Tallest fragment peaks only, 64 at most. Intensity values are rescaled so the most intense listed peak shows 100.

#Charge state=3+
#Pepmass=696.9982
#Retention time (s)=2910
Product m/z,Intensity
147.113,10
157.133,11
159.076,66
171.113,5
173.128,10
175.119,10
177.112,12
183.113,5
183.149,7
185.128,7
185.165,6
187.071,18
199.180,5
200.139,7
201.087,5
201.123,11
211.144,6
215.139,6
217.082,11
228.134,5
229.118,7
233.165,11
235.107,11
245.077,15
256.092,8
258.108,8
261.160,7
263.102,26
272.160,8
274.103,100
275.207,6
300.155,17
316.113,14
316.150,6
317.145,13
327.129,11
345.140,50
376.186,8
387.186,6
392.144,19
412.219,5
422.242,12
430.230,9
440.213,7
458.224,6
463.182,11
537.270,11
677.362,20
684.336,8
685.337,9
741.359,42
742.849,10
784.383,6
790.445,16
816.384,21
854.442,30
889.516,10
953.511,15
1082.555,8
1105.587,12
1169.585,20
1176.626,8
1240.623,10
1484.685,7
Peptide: SADAIFDEASEVLGFDM(+15.99)KK
How sure: 0.99
Mods: oxidation on M17 | Chemical formula: C91H141N21O33S | Precursor mass error: +0.3 ppm | Bonds covered: 17 of 18 | Source protein: Malonyl CoA-acyl carrier protein transacylase (Cthe_0935, A3DDZ0) | Position in protein: 28-46 | Taxon: Acetivibrio thermocellus | Stretches of unproven order: S1-A2
Peak labels: 147.11 y1; 275.21 y2; 422.24 y3; 537.27 y4; 684.34 y5; 741.36 y6; 854.44 y7; 953.51 y8; 1082.56 y9; 1169.59 y10; 1240.62 y11; 685.34 y12++; 1484.69 y13; 742.85 y13++; 816.38 y14++; 159.08 b2; 274.10 b3; 345.14 b4; 458.22 b5; 677.36 y6-CH4SO; 790.45 y7-CH4SO; 889.52 y8-CH4SO; 1105.59 y10-CH4SO; 1176.63 y11-CH4SO; 784.38 y14-CH4SO++; 256.09 b3-H2O; 327.13 b4-H2O; 440.21 b5-H2O; 317.15 a4; 430.23 a5; 157.13 internal AI-CO; 171.11 internal LG; 185.13 internal AI; 187.07 internal AD; 201.09 internal EA; 201.12 internal EV-CO; 217.08 internal SE; 229.12 internal EV; 233.17 internal IF-CO; 235.11 internal FD-CO; 245.08 internal DE; 258.11 internal ADA; 261.16 internal IF; 263.10 internal FD; 300.16 internal DAI; 316.11 internal DEA; 316.15 internal SEV; 376.19 internal IFD; 387.19 internal ASEV; 392.14 internal FDE; 463.18 internal FDEA

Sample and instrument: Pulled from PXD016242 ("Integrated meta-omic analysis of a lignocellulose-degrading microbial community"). Enzyme: trypsin. Spectra were recorded on Q Exactive using HCD fragmentation.